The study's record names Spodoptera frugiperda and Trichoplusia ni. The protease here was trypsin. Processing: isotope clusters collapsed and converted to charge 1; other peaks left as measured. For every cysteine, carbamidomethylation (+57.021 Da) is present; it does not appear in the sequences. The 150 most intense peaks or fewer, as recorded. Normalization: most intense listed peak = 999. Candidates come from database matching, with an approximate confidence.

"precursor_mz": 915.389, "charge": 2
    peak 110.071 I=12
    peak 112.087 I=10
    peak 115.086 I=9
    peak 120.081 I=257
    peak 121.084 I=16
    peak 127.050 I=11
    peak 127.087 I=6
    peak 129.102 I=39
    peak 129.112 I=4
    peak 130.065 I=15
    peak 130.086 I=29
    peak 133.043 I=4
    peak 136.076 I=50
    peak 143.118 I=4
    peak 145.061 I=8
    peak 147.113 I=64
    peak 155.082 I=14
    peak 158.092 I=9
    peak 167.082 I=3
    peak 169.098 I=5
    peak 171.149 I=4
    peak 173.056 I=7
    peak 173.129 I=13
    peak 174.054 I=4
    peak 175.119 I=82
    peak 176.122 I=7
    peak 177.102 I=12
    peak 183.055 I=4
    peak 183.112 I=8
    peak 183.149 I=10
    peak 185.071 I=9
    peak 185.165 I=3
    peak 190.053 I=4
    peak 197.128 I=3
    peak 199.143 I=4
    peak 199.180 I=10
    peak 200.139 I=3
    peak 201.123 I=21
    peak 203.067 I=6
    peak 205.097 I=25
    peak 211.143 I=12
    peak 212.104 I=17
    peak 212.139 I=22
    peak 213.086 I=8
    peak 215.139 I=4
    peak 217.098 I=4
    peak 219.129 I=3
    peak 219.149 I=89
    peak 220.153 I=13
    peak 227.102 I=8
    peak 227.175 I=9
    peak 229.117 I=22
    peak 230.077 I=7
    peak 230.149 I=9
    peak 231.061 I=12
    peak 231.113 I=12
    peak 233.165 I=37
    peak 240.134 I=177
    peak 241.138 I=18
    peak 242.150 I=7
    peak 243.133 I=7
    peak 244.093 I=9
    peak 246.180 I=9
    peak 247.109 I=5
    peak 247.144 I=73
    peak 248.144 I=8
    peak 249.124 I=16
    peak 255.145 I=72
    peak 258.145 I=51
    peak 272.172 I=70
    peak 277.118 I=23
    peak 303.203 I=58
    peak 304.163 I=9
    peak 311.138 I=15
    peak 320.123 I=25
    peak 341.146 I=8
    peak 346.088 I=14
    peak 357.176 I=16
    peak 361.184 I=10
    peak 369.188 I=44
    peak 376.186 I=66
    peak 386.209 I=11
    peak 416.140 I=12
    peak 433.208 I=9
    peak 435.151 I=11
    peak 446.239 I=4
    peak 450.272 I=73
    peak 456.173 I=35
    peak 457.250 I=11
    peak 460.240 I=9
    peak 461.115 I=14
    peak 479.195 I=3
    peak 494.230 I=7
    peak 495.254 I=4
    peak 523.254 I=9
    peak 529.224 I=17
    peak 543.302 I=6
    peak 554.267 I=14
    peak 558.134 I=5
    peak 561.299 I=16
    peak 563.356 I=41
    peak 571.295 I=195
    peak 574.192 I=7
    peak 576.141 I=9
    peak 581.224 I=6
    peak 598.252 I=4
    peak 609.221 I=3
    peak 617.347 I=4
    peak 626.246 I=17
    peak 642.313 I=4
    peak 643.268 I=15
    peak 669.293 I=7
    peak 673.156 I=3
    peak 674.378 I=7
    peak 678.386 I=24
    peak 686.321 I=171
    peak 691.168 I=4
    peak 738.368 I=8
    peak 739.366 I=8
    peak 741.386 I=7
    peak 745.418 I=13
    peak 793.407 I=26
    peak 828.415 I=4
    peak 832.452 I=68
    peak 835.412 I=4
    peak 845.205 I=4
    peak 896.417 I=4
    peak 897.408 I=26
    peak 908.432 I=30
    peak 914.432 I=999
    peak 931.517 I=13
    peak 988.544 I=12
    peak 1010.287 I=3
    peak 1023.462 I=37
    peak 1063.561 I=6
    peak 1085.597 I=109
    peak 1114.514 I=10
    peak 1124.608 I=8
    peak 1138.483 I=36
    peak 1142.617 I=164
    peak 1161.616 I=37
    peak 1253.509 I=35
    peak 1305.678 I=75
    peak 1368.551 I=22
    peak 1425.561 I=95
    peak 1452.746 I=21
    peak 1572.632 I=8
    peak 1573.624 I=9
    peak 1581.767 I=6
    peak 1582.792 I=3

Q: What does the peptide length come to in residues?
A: Peptide length = 17 residues.

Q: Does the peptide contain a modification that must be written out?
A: Modifications to report: none.

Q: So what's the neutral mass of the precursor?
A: 1828.763 Da; that is (m/z − 1.00728) times 2.

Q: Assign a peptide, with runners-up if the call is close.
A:
  GSLFGDDDDDDDLFGVK, probability 0.99

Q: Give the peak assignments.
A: 147.113 [y1+], 246.180 [y2+], 303.203 [y3+], 450.272 [y4+], 563.356 [y5+], 678.386 [y6+], 793.407 [y7+], 908.432 [y8+], 1023.462 [y9+], 1138.483 [y10+], 1253.509 [y11+], 1368.551 [y12+], 1425.561 [y13+], 1572.632 [y14+], 145.061 [b2+], 258.145 [b3+], 129.102 [y1-H2O+], 130.086 [y1-NH3+], 127.050 [b2-H2O+], 240.134 [b3-H2O+], 230.149 [a3+], 304.163 [FGV internal], 320.123 [FGD internal], 346.088 [DDD internal], 376.186 [DLF internal], 433.208 [LFGD internal], 435.151 [FGDD internal], 461.115 [DDDD internal], 120.081 [immonium F], 121.084 [immonium F isotope], 241.138 [b3-H2O+ isotope], 1573.624 [y14+ isotope]

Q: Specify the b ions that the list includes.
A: b2 and b3.

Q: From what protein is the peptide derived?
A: SFRICE_007118 (SFRICE_007118, A0A2H1VBT3, Spodoptera frugiperda), residues 1540 to 1556; it is shared, with other genes numbering 1.

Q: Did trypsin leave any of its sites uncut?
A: No missed sites.

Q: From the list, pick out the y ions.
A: y1, y2, y3, y4, y5, y6, y7, y8, y9, y10, y11, y12, y13 and y14.